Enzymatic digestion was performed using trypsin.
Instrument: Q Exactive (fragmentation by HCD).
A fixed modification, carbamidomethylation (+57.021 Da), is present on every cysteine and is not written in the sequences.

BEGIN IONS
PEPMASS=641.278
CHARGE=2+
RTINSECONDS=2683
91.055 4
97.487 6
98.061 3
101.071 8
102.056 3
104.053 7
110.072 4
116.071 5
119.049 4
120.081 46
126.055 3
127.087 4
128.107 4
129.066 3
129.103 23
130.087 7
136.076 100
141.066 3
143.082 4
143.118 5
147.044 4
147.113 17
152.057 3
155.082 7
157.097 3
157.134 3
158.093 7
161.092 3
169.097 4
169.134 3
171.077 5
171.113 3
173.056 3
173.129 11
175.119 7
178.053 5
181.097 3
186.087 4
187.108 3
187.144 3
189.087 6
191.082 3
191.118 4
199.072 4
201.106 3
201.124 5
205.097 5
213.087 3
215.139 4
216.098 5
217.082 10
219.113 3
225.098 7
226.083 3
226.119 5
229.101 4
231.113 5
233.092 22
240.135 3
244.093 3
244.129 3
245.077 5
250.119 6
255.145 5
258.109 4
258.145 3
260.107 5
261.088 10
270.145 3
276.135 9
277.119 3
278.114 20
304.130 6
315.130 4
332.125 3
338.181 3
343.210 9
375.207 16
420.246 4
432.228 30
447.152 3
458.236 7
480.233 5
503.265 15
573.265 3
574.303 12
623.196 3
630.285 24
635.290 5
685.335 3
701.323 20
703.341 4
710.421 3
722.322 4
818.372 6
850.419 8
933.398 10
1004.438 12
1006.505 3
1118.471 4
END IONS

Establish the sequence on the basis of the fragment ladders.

The precursor at m/z 641.278, charge 2+, has a neutral mass of 1280.541 Da.

y series, reading in from the C-terminus, initial value water plus a proton (19.018):
y1 147.113: +128.095 = K
y3 375.207: +228.094 = a mass that would fit D + L/I, or E + V, or M + P, or N + N
y4 432.228: +57.021 = G
y5 503.265: +71.037 = A
y6 574.303: +71.038 = A
y7 703.341: +129.038 = E
y8 818.372: +115.031 = D
y9 933.398: +115.026 = D
y10 1004.438: +71.040 = A
y11 1118.471: +114.033 = N
Whole peptide (MH+) minus the last y ion: 163.08 = Y

These steps get as far as YNADDEAAG<228.094>K, leaving the gaps open.

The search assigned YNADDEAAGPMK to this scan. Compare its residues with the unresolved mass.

228.094 = PM (calculated 228.093)
Whole peptide: calculated 1280.534 Da, measured 1280.541.

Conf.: very strong
Fragment matches: 147.113 y1+ | 375.207 y3+ | 432.228 y4+ | 503.265 y5+ | 574.303 y6+ | 703.341 y7+ | 818.372 y8+ | 933.398 y9+ | 1004.438 y10+ | 1118.471 y11+ | 278.114 b2+ | 129.103 y1-H2O+ | 130.087 y1-NH3+ | 685.335 y7-H2O+ | 260.107 b2-H2O+ | 261.088 b2-NH3+ | 332.125 b3-NH3+ | 447.152 b4-NH3+ | 250.119 a2+ | 226.119 int AGP | 102.056 imm. E | 104.053 imm. M | 136.076 imm. Y